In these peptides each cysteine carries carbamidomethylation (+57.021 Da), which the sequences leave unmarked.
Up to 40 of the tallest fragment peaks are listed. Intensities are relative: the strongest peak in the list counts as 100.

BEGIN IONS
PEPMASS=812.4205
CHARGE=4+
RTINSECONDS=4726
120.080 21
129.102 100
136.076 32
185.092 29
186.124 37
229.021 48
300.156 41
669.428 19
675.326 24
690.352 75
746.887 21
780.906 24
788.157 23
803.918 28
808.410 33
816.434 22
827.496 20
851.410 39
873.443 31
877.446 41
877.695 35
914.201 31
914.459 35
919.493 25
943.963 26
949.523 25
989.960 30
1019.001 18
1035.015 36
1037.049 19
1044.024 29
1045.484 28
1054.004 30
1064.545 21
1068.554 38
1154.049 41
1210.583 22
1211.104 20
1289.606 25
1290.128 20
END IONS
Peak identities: y5 at 690.352; y7 at 919.493; y13++ at 851.410; y15++ at 989.960; y16++ at 1054.004; y18++ at 1154.049; y19++ at 1210.583; y21++ at 1289.606; b2++ at 129.102; b6 at 669.428; b8 at 827.496; y16-NH3++ at 1045.484; int. DAL at 300.156; Y immonium at 136.076
Suggested sequence: KKDALLSALSIQNYHLECNETKSWIRE
Reliability: 90%
Modified residues: only the fixed ones | Elemental formula: C142H228N40O45S | Calculated monoisotopic mass: 3245.6503 Da | Bond coverage: 9 of 26 | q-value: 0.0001 | Protein: Spectrin beta chain, non-erythrocytic 1 (SPTBN1, Q01082) | Measured neutral mass: 3245.653 Da

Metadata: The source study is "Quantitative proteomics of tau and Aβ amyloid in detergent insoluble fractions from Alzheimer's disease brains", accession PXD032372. This one is from Homo sapiens. Protease: Lys-N. Setup: Orbitrap Eclipse, HCD.